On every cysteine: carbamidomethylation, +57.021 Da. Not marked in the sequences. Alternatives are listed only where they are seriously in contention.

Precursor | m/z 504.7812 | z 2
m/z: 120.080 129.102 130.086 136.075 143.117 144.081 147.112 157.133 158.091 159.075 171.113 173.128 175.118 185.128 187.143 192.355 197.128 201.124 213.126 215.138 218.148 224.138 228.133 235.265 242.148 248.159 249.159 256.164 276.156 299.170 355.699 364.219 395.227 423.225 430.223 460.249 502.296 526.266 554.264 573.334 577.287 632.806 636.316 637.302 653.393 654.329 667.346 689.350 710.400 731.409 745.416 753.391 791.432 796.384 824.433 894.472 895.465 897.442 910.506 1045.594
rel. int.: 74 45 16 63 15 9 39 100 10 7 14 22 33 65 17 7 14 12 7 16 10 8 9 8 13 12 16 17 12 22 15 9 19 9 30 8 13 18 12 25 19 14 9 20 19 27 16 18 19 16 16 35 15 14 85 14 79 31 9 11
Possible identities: {"IAAVQMFTK": 0.99}
Elemental formula: C46H77N11O12S; Mass error: +0.5 ppm; Explained intensity: 54%; Bonds covered: 8 of 8; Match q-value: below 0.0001; From protein: Uncharacterized protein T09B9.4 (T09B9.4, Q09350); Species: Caenorhabditis elegans; Order not fixed by the main ion series: none
What each peak is: 157.13 a2; 824.43 y7; 895.47 y8; 120.08 imm(F); 185.13 b2; 129.10 y1-H2O; 147.11 y1; 753.39 y6; 654.33 y5; 299.17 internal AVQ; 637.30 y5-NH3; 395.23 y3; 526.27 y4; 256.16 b3; 130.09 y1-NH3; 143.12 internal AV-CO; 171.11 internal AV; 242.15 internal AAV; 248.16 y2; 636.32 y5-H2O; 228.13 internal VQ

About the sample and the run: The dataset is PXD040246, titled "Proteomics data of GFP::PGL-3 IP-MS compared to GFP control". Origin (species): Caenorhabditis elegans. Sample details: material: embryos; treatment: heat stress (26 °C); extract: GFP-Trap immunoprecipitation. The proteins underwent trypsin digestion. Peptides were fragmented with HCD and the spectra were recorded on Orbitrap Exploris 480.